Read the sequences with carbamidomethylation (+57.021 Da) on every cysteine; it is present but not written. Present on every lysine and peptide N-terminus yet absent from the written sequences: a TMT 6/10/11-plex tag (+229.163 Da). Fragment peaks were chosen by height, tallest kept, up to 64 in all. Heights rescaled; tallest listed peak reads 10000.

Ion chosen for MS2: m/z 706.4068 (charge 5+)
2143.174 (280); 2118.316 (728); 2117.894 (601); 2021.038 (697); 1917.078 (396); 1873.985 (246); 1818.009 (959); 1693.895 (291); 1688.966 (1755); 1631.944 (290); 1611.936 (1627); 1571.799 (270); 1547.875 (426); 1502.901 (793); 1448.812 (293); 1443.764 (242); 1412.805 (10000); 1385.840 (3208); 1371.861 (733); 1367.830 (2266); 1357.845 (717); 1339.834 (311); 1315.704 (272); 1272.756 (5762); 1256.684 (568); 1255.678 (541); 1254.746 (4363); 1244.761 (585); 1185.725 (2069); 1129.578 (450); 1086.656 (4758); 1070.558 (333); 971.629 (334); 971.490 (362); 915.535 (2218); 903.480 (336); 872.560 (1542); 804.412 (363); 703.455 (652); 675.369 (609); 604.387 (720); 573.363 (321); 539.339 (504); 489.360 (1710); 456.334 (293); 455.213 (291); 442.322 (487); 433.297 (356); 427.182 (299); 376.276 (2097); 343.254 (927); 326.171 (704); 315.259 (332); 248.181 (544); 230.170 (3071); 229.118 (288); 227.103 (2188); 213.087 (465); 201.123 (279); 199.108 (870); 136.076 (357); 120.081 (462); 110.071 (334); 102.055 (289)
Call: LKGDVDVSLPEVEGEMKVPDVDIK - confident
Molecular formula: C146[13C]16H271N31[15N]4O48S
Precursor error: -0.1 ppm
Intensity explained: 71%
Bonds covered: 18 of 23
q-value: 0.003
Order not fixed by the main ion series: K2-D4, P10-E11, K17-V18, P19-D20
Fragment annotation:
immonium E	102.06
internal PE-CO	199.11
internal SL	201.12
internal PD	213.09
internal PE	227.10
internal EV	229.12
tag ion	230.17
a1	315.26
internal PEV	326.17
b1	343.25
y1	376.28
internal PDVD	427.18
internal PEVE	455.21
y2	489.36
y3	604.39
internal GEMK	675.37
y4	703.46
b4	872.56
y6	915.54
b5	971.63
b16-NH3++	1070.56
b6	1086.66
b7	1185.73
a8	1244.76
b8-H2O	1254.75
b8	1272.76
a9	1357.85
b9-H2O	1367.83
y8	1371.86
b9	1385.84
y9	1502.90
b11	1611.94
y10	1631.94
y11	1688.97
y12	1818.01
y13	1917.08
y15	2143.17

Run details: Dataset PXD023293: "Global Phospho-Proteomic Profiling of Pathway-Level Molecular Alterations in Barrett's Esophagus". This one is from Homo sapiens. Conditions of this sample: material: esophageal biopsy; multiplexed: Barrett's esophagus, paired adjacent normal and non-Barrett's control biopsies. The sample was digested using trypsin. Instrument used: Q Exactive HF-X. Where isotope peaks gave a fragment's charge, it was converted to its singly charged m/z.